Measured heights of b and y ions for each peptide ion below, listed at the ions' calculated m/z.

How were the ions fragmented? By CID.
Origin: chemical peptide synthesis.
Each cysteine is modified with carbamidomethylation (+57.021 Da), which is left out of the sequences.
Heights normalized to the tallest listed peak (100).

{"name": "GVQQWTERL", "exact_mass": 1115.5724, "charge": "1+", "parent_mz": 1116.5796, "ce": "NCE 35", "mzs": [417.2456, 518.2933, 599.2936, 700.3413, 704.3726, 832.4312, 960.4897, 985.4850], "intensities": [4.8, 4.8, 14.3, 9.5, 9.5, 9.5, 4.8, 100.0], "assignment": ["y3", "y4", "b5", "b6", "y5", "y6", "y7", "b8"]}

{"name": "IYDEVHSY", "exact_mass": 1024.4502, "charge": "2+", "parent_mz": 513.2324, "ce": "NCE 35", "mzs": [182.0812, 269.1132, 277.1547, 392.1816, 406.1721, 422.6954, 456.6903, 505.2405, 521.2242, 620.2926, 634.2831, 749.3101, 757.3515, 844.3835, 912.3734], "intensities": [3.0, 3.0, 25.0, 6.0, 6.0, 5.0, 2.0, 7.0, 1.0, 2.0, 8.0, 100.0, 3.0, 3.0, 15.0], "assignment": ["y1", "y2", "b2", "b3", "y3", "b7++", "y7++", "y4", "b4", "b5", "y5", "y6", "b6", "b7", "y7"]}

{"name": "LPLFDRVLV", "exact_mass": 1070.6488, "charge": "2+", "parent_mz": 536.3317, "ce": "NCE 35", "mzs": [211.1441, 231.1703, 324.2282, 421.2502, 431.2633, 471.2966, 477.7922, 479.7896, 486.3398, 586.3235, 601.3668, 742.4246, 748.4352, 841.4930, 861.5193, 954.5771, 958.5720], "intensities": [11.0, 4.0, 5.0, 26.0, 4.0, 6.0, 47.0, 100.0, 7.0, 2.0, 15.0, 2.0, 28.0, 15.0, 25.0, 5.0, 6.0], "assignment": ["b2", "y2", "b3", "b7++", "y7++", "b4", "b8++", "y8++", "y4", "b5", "y5", "b6", "y6", "b7", "y7", "b8", "y8"]}